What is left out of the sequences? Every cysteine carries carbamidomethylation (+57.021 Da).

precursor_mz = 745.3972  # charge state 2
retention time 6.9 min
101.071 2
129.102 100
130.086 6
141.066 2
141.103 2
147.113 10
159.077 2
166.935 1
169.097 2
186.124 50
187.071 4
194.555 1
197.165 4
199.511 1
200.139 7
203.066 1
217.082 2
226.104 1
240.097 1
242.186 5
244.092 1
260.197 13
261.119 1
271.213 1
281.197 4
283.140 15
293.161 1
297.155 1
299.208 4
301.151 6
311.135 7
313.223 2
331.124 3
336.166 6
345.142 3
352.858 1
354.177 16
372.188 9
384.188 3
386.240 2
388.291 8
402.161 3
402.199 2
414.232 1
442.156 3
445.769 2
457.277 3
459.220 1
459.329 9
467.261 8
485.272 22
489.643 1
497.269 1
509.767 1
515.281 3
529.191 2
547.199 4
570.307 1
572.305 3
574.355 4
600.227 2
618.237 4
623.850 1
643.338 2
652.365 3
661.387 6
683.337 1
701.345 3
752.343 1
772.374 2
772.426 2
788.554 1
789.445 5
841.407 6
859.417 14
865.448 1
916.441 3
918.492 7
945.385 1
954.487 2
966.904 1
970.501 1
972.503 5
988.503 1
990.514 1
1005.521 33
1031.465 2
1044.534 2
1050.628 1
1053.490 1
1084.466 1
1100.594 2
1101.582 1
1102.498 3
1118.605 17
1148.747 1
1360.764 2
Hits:
1. ADGKISEQSDAKLK - confident, 99%
PTMs: none
Formula: C62H108N18O24
Calculated monoisotopic mass: 1488.7784 Da
Annotated peaks:
101.071	Imm-Q
129.102	y1-H2O
130.086	y1-NH3
147.113	y1
159.077	a2
187.071	b2
242.186	y2-H2O
244.092	b3
260.197	y2
299.208	int GKI
301.151	int DGK
313.223	int AKL
331.124	int QSD
345.142	int SEQ
354.177	b4-H2O
372.188	b4
386.240	int GKIS
388.291	y3
402.161	int QSDA
402.199	int SDAK
414.232	int DGKI
457.277	a5
459.329	y4
467.261	b5-H2O
485.272	b5
572.305	b6
574.355	y5
623.850	y11^2+
652.365	y12^2+
661.387	y6
683.337	b7-H2O
701.345	b7
772.426	y7-NH3
789.445	y7
916.441	b9
918.492	y8
988.503	y9-NH3
1005.521	y9
1031.465	b10
1100.594	y10-H2O
1101.582	y10-NH3
1102.498	b11
1118.605	y10

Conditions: Species of origin: Homo sapiens. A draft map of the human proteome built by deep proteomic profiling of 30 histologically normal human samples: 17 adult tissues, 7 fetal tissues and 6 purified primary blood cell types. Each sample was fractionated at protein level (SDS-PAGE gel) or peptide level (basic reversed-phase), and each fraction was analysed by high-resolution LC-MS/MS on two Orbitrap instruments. The digestion used trypsin. Ion dissociation was performed by HCD.